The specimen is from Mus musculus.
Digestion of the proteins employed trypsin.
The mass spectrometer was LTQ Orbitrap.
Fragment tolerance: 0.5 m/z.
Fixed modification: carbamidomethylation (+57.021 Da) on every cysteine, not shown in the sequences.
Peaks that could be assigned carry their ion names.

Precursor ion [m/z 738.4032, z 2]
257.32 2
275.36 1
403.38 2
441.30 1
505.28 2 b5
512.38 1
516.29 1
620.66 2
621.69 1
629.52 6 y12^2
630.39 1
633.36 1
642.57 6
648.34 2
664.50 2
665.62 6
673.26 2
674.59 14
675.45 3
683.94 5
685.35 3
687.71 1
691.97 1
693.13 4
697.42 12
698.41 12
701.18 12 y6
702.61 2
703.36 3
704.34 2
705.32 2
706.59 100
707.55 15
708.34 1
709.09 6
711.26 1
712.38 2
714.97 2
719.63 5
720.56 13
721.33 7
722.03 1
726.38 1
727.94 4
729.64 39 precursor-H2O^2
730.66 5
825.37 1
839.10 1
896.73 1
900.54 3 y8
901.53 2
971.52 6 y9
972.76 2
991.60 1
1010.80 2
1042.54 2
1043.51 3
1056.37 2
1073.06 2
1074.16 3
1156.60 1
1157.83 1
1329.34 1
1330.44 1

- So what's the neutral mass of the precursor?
  Evaluating 2 × (m/z − 1.00728) gives 1474.792 Da.

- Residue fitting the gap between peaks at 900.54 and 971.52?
  With a residue mass of 71.04, alanine (A) matches the gap of 70.98.

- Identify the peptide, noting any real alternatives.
  M[+15.9949]ATNAAAQNAIKKK 99%

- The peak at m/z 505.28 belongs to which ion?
  m/z 505.28 is due to b5, that is, the first 5 residues (MATNA), charge 1+.

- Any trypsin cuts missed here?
  No cut occurred after K12 and K13, so the count is 2.